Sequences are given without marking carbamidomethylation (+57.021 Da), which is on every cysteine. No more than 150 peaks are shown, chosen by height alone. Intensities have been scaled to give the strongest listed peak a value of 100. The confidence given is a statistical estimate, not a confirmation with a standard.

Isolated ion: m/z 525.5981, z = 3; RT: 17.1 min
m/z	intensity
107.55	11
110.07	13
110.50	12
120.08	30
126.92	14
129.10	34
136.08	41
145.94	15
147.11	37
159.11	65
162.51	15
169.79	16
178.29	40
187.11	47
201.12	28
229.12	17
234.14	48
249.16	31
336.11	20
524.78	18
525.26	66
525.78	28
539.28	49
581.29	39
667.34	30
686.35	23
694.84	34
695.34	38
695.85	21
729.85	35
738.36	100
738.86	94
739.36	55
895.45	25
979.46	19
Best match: VSVEHQDLQASFSK
ID confidence: 99%
Alternatives: nothing close
Modifications: none
Precursor error: -0.7 ppm
Measured neutral mass: 1573.772 Da
Order not fixed by the main ion series: V3-Q6, D7-L8, A10-F12
Peak annotations:
| m/z | ion |
|---|---|
| 110.07 | imm. H |
| 120.08 | imm. F |
| 129.10 | y1-H2O |
| 147.11 | y1 |
| 159.11 | a2 |
| 187.11 | b2 |
| 201.12 | internal VE-CO |
| 229.12 | internal VE |
| 234.14 | y2 |
| 539.28 | y5 |
| 667.34 | y6 |
| 694.84 | y12++ |
| 695.34 | y12++ M+1 |
| 695.85 | y12++ M+2 |
| 729.85 | y13-NH3++ |
| 738.36 | y13++ |
| 738.86 | y13++ M+1 |
| 739.36 | y13++ M+2 |
| 895.45 | y8 |

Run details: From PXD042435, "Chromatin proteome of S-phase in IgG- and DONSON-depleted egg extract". The sample originates from Xenopus laevis. Conditions of this sample: material: egg extract replicating chromatin; fraction: band 07. The protease here was trypsin. Spectra were acquired on Orbitrap Fusion Lumos.